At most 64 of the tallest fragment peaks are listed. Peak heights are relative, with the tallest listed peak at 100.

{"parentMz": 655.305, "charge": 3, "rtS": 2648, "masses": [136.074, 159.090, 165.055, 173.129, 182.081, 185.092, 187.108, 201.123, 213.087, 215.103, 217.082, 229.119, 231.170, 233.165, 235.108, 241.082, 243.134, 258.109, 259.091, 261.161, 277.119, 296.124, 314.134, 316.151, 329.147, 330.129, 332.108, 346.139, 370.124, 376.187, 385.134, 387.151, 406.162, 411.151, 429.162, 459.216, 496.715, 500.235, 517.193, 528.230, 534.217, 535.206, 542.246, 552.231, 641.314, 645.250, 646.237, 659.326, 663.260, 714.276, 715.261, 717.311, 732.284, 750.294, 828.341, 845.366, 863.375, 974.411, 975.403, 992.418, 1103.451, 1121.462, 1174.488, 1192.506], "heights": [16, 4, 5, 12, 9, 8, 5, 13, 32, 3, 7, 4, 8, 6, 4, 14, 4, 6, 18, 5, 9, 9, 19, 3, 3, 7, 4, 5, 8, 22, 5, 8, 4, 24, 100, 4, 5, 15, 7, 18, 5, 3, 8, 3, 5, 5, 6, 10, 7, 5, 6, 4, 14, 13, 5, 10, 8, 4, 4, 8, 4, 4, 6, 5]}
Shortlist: {"QEEFESIEEALPDTDVL": "secure, 99%"}
Modifications: none
Monoisotopic mass: 1962.8946 Da
Share of listed intensity explained: 54%
Bond coverage: 11 of 16
Precursor neutral mass: 1962.893 Da
Cleavage: one end was not made by the enzyme
Order not fixed by the main ion series: Q1-E2, P12-D15, V16-L17
Assignments: y2 +VL at 231.170; y6 at 659.326; b2 +QE at 258.109; b3 +E at 387.151; b4 +F at 534.217; b5 +E at 663.260; b6 +S at 750.294; b7 +I at 863.375; b8 +E at 992.418; b9 +E at 1121.462; b10 +A at 1192.506; y6-H2O at 641.314; b2-NH3 at 241.082; b3-NH3 at 370.124; b4-NH3 at 517.193; b5-H2O at 645.250; b5-NH3 at 646.237; b6-H2O at 732.284; b7-H2O at 845.366; b8-H2O at 974.411; b8-NH3 at 975.403; b9-H2O at 1103.451; b10-H2O at 1174.488; PDT-H2O internal at 296.124; PDT internal at 314.134; TDV internal at 316.151; EEA internal at 330.129; DTD internal at 332.108; EEF internal at 406.162; PDTD internal at 429.162; PDTDV internal at 528.230; EEFE internal at 535.206

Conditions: Sample species: Homo sapiens. Experimental condition: strain: HEK293T; material: cell lysate; genotype: overexpression of Flag-tagged CAD; treatment: HSV-1 infection. The proteins underwent trypsin digestion. Tandem mass spectra were obtained on Q Exactive by means of HCD fragmentation.